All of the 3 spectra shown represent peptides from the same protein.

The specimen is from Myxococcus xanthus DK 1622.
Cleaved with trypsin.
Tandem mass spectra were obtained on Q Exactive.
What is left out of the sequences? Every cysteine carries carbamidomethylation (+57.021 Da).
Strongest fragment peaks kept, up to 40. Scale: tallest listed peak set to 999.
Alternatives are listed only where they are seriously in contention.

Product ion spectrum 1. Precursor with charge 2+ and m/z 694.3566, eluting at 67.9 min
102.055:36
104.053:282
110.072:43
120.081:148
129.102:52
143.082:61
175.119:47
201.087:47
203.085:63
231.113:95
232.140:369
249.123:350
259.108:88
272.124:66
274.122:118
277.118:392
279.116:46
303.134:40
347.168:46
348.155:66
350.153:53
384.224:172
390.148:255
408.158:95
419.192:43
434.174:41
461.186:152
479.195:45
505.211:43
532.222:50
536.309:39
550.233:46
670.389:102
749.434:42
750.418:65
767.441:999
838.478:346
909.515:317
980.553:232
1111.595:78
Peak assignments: a1 at 102.055, M immonium at 104.053, F immonium at 120.081, AA internal at 143.082, y1 at 175.119, MA internal at 203.085, y2 at 232.140, a2 at 249.123, b2-H2O at 259.108, MAA internal at 274.122, b2 at 277.118, FM internal at 279.116, y3 at 347.168, FMA internal at 350.153, y7++ at 384.224, b3-H2O at 390.148, b3 at 408.158, b4-H2O at 461.186, b4 at 479.195, b5-H2O at 532.222, PPLID internal at 536.309, b5 at 550.233, y6 at 670.389, y7-H2O at 749.434, y7-NH3 at 750.418, y7 at 767.441, y8 at 838.478, y9 at 909.515, y10 at 980.553, y11 at 1111.595
Assignment: EFMAAAPPLIDGR
Confidence in the match: confident, 99%

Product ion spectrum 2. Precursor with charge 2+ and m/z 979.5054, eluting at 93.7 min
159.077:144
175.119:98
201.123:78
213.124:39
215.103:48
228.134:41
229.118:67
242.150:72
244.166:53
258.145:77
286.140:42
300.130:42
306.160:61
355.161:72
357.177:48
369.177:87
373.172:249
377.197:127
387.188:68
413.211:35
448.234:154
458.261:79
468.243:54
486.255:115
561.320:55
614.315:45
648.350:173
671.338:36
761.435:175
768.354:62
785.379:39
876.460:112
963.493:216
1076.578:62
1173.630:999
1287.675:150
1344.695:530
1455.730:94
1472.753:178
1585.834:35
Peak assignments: b2 at 159.077, y1 at 175.119, LS internal at 201.123, VD internal at 215.103, DL internal at 229.118, LQ internal at 242.150, b3 at 258.145, AVD internal at 286.140, QGN internal at 300.130, y2 at 306.160, b4-H2O at 355.161, DLQ internal at 357.177, b4 at 373.172, y3 at 377.197, y4 at 448.234, a5 at 458.261, b5-H2O at 468.243, b5 at 486.255, y5 at 561.320, b6 at 614.315, y6 at 648.350, b7 at 671.338, y7 at 761.435, b8-NH3 at 768.354, b8 at 785.379, y8 at 876.460, y9 at 963.493, y10 at 1076.578, y11 at 1173.630, y12 at 1287.675, y13 at 1344.695, y14-NH3 at 1455.730, y14 at 1472.753, y15 at 1585.834
Assignment: SAVDLQGNPLSDISLAAMR
Confidence in the match: confident, 99%

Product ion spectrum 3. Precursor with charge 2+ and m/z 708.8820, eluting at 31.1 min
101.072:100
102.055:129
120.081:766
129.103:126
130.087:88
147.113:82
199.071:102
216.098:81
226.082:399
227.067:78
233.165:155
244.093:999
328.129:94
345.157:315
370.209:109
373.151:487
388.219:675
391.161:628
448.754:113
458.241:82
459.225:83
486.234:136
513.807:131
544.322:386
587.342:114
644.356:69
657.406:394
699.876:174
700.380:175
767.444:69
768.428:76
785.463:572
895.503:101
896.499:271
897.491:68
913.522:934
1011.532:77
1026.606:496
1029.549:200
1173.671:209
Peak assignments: Q immonium at 101.072, a1 at 102.055, F immonium at 120.081, y1-H2O at 129.103, y1-NH3 at 130.087, y1 at 147.113, a2 at 216.098, b2-H2O at 226.082, b2-NH3 at 227.067, b2 at 244.093, y4-H2O at 370.209, b3-H2O at 373.151, y4 at 388.219, b3 at 391.161, y8-NH3++ at 448.754, b4-H2O at 486.234, y9++ at 513.807, y5 at 544.322, y10++ at 587.342, y11++ at 644.356, y6 at 657.406, p-H2O++ at 699.876, p-H2O++ 13C at 700.380, y7 at 785.463, y8-H2O at 895.503, y8-NH3 at 896.499, y8 at 913.522, b8-H2O at 1011.532, y9 at 1026.606, b8 at 1029.549, y10 at 1173.671
Assignment: ENFLQQLRPGSK
Confidence in the match: confident, 99%

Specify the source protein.
Uncharacterized protein (MXAN_4289, Q1D4F9).

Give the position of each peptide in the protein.
SAVDLQGNPLSDISLAAMR (33-51), EFMAAAPPLIDGR (116-128), ENFLQQLRPGSK (444-455).

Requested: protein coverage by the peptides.
9%, that is 44 of 496 residues.